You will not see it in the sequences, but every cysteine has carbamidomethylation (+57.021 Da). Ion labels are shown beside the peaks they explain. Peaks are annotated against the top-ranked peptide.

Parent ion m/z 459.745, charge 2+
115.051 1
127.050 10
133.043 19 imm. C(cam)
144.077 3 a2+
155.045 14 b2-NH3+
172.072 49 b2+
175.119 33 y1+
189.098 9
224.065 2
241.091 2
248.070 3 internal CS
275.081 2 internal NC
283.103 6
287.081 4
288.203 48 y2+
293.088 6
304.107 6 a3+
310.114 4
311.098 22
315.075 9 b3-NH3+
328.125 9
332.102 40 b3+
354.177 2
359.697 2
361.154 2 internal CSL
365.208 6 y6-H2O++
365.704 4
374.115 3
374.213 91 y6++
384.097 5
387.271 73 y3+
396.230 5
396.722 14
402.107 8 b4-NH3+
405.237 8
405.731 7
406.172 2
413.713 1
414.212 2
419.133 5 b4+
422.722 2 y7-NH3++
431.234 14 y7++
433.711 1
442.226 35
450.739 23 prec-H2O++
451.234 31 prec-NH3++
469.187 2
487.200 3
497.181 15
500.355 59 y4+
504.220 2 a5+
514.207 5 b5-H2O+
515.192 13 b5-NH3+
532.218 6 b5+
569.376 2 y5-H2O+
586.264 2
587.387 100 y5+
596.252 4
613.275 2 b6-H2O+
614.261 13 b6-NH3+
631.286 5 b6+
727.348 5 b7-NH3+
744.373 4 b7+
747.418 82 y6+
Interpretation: GNCSLVIR
Match confidence: 0.99
Lower-ranked matches: n/a
Modified residues: only the fixed ones; Elemental formula: C37H67N13O12S; Monoisotopic mass: 917.4753 Da; Intensity explained: 80%; Bonds covered: 7 of 7; Precursor neutral mass: 917.475 Da; Order not fixed by the main ion series: none

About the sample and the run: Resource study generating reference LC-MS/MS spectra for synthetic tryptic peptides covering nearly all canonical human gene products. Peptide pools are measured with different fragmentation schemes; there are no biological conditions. Recorded for this sample: run type: standard. Fragmentation: HCD. The peptides are synthetic standards.